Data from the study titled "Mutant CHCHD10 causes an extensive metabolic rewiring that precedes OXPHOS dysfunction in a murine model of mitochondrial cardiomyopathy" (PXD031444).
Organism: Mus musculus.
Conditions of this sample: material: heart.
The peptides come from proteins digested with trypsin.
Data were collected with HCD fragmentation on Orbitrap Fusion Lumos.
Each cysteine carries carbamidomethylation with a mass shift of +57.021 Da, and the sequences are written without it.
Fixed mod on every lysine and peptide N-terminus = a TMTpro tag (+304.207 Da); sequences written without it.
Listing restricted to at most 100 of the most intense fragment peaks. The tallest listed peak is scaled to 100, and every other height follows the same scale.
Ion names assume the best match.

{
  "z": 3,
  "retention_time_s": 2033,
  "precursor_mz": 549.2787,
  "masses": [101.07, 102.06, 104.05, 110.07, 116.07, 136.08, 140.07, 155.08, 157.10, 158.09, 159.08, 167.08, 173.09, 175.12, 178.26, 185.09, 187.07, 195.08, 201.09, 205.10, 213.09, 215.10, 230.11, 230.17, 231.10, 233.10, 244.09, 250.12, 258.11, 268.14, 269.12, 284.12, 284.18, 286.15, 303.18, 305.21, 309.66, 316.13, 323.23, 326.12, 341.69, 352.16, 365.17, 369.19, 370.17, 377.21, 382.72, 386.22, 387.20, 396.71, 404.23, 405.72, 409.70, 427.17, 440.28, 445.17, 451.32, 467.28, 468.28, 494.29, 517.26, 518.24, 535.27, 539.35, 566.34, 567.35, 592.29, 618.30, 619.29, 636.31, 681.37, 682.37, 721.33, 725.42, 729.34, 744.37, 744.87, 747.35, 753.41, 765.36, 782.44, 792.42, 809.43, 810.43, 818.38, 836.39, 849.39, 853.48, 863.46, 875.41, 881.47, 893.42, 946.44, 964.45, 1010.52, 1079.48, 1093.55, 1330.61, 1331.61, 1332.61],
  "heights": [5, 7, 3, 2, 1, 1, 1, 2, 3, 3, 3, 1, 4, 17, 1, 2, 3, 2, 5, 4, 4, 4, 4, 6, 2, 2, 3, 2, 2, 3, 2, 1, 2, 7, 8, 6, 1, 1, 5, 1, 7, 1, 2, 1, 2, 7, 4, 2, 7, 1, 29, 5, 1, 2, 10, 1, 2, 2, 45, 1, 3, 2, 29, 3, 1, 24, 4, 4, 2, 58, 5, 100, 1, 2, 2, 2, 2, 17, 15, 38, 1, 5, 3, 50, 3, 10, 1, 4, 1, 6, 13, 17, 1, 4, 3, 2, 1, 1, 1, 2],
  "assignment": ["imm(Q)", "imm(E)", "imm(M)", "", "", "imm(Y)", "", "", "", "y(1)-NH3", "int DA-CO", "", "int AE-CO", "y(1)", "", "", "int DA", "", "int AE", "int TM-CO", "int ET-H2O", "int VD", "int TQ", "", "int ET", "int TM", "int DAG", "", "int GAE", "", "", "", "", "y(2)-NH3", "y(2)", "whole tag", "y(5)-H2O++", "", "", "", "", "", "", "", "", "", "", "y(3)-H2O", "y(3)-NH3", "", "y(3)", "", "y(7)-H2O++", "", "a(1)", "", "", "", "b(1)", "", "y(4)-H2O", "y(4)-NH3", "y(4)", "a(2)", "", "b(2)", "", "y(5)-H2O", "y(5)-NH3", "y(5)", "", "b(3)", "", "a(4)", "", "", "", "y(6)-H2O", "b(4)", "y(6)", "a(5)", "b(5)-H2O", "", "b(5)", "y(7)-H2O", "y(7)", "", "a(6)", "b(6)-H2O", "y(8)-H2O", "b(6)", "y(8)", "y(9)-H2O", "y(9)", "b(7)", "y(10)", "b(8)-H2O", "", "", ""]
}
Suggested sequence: YVDAGAETMTQR
Confidence: almost certain, 99%
Mods: only the fixed ones; Share of listed intensity explained: 85%; Backbone bonds with an ion: 11 of 11; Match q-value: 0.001; Peptide ends: one end was not made by the enzyme